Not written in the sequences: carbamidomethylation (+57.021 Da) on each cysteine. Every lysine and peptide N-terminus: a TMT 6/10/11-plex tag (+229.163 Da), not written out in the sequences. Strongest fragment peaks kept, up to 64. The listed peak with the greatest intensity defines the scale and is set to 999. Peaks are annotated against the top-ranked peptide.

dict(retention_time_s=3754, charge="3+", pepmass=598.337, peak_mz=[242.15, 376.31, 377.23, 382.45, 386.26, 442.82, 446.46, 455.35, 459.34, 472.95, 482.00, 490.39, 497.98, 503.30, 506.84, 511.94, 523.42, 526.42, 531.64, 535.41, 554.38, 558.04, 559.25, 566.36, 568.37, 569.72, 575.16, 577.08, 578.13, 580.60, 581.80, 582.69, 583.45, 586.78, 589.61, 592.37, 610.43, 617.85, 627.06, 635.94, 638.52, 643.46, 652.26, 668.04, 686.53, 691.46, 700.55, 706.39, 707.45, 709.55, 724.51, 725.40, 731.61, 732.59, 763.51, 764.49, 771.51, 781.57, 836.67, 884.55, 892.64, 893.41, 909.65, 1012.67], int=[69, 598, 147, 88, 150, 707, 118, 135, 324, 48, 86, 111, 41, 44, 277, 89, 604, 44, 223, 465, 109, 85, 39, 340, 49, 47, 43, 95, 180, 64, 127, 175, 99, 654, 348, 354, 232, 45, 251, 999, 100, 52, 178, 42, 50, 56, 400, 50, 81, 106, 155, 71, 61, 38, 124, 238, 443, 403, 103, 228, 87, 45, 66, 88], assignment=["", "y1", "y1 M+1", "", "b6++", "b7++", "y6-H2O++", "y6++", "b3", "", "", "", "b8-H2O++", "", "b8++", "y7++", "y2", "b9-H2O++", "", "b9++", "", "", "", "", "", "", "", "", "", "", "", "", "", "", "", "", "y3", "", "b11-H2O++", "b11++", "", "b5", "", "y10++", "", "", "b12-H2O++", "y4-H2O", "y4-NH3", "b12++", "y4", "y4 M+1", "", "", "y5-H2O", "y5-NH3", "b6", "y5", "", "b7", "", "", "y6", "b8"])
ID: SAAPSQLQGNSFK (0.99)
PTMs: only the fixed ones
Calculated mass: 1791.9885 Da
Matched intensity: 65%
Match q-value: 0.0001
Source protein: DNA repair and recombination protein RAD54B (RAD54B, Q9Y620)
Species: Homo sapiens
Precursor neutral mass: 1791.989 Da
Residues whose order the peaks leave open: S1-A3, P4-S5

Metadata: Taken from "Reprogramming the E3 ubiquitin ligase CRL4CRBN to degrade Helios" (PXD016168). Sample from Homo sapiens. Sample details: run type: fraction series; strain: Jurkat; material: cells; health: T-cell acute lymphoblastic leukemia cell line; time: 4 hours; tmt channels: vehicle (DMSO) x3, ALV1 1 µM, ALV2 1 µM; fraction: 21. Digestion was done with trypsin. How were the spectra acquired? On Orbitrap Fusion Lumos, using CID. Fragments were measured at unit resolution, so match them within 0.5 m/z.